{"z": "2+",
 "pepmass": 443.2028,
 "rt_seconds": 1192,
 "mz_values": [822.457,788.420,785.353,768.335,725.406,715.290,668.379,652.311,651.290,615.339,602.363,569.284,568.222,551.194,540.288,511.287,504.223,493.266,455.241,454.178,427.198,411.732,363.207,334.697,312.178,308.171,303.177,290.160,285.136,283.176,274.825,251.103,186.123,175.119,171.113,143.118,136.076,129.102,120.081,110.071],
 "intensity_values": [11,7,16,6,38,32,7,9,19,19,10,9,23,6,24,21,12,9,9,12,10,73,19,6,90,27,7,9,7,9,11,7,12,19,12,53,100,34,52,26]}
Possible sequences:
- GLFNGCM(ox)K (90%)
PTMs: oxidation on M7; Precursor error: +2.9 ppm; Bond coverage: 3 of 7; From protein: Phosphoenolpyruvate carboxykinase [GTP] (pckG, B2URF0); Position in protein: 103-110; Species: Akkermansia muciniphila; Order not fixed by the main ion series: G1-L2, G5-K8
Assignments: imm F (120.08), y1-H2O (129.10), a2 (143.12), b2 (171.11), y4 (454.18), y5-CH4SO (504.22), y5-NH3 (551.19), y5 (568.22), y6-CH4SO (651.29), y6 (715.29)
Likely interfering peptide: GLHFNTDYPGKLDHR, 4+, precursor 443.22. Ions: y1 (175.12), b3 (308.17), y2 (312.18), b4 (455.24), y4 (540.29), b5 (569.28), y5 (668.38), y6 (725.41), b7 (785.35), y7 (822.46)

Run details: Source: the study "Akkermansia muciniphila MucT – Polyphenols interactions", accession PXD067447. Sampled organism(s): Akkermansia muciniphila ATCC BAA-835. The enzyme used for digestion was trypsin. Tandem mass spectra were obtained on Orbitrap Exploris 480 by means of HCD fragmentation.